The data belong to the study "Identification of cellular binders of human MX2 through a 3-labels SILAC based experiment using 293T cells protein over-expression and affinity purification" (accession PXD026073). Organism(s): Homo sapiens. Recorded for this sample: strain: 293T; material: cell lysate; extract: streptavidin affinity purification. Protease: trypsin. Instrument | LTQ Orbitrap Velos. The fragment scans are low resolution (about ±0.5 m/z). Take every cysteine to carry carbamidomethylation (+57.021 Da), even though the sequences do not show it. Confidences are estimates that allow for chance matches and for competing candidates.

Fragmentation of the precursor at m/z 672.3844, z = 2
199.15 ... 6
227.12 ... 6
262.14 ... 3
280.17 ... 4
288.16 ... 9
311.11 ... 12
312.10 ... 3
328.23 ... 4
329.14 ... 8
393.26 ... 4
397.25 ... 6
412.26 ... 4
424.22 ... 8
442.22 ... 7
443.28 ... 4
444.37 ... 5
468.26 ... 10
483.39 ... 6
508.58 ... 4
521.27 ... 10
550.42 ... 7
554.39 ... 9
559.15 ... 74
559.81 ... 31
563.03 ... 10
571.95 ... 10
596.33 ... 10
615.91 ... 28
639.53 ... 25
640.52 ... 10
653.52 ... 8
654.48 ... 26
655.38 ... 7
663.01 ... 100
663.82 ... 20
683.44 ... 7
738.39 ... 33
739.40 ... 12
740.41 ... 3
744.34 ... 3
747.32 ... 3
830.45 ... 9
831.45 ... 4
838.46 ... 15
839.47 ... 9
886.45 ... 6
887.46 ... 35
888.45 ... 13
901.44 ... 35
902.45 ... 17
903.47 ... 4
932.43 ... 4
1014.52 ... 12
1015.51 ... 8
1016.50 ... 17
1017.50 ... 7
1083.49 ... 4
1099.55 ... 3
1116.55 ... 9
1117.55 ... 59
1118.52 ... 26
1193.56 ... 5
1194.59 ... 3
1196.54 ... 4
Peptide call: IITEGFEAAK[Label:2H(4)]EK[Label:2H(4)] 99%
Modified residues: a SILAC label on K10 and a SILAC label on K12 | Chemical formula: C60H90[2H]8N14O20 | Calculated mass: 1342.7584 Da | Precursor mass error: -3.1 ppm | Matched intensity: 51% | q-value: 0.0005 | Source protein: T-complex protein 1 subunit zeta (CCT6A, P40227) | Residues: 118-129 | Measured neutral mass: 1342.754 Da
Peak labels: a2 (199.15) | b2 (227.12) | y2-H2O (262.14) | y2 (280.17) | b3 (328.23) | y3 (412.26) | y8++ (444.37) | y4 (483.39) | y5 (554.39) | y10++ (559.15) | y11++ (615.91) | parent-H2O++ (663.01) | y6 (683.44) | y7 (830.45) | y7 isotope (831.45) | y8 (887.46) | y8 isotope (888.45) | b9 (932.43) | y9 (1016.50) | y9 isotope (1017.50) | y10-H2O (1099.55) | y10 (1117.55) | y10 isotope (1118.52) | b11 (1193.56) | b11 isotope (1194.59)